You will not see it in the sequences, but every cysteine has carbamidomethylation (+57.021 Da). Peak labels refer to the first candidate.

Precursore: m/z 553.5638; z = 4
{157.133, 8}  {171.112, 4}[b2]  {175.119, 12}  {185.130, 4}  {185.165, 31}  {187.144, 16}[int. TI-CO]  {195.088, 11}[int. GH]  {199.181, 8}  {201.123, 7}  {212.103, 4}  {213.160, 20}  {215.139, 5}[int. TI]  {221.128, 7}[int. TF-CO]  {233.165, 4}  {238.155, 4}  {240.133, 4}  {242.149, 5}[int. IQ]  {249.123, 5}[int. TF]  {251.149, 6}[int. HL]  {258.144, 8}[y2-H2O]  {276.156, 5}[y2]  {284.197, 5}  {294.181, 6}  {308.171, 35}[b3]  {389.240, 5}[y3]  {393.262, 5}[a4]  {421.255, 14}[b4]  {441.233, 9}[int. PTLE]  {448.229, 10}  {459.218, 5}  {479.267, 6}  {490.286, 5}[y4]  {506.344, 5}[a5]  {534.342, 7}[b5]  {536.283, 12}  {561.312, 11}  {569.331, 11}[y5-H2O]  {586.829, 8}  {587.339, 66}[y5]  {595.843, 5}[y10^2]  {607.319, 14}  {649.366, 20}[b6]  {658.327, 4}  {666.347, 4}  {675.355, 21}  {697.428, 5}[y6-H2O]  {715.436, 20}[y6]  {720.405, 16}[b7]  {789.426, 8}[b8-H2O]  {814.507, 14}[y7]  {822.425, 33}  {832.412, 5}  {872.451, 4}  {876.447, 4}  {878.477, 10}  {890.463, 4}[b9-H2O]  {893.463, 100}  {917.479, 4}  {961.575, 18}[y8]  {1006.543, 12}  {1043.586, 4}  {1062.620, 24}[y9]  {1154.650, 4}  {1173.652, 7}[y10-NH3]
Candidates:
* IGHLLDASTIQTFVKPTLEK: very high
Chemical formula: C101H167N25O30; Precursor mass error: -2.2 ppm; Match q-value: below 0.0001; Protein: Serine/threonine protein phosphatase 2a regulatory subunit A, putative (G4LUR0); Protein positions: 550-569; Precursor neutral mass: 2210.226 Da; Residues whose order the peaks leave open: I1-G2, S8-I10, E19-K20

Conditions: This one is from Schistosoma mansoni. Recorded for this sample: material: male head; time: adult, 45 days after mouse infection; sex: male. Proteins were subjected to digestion with trypsin.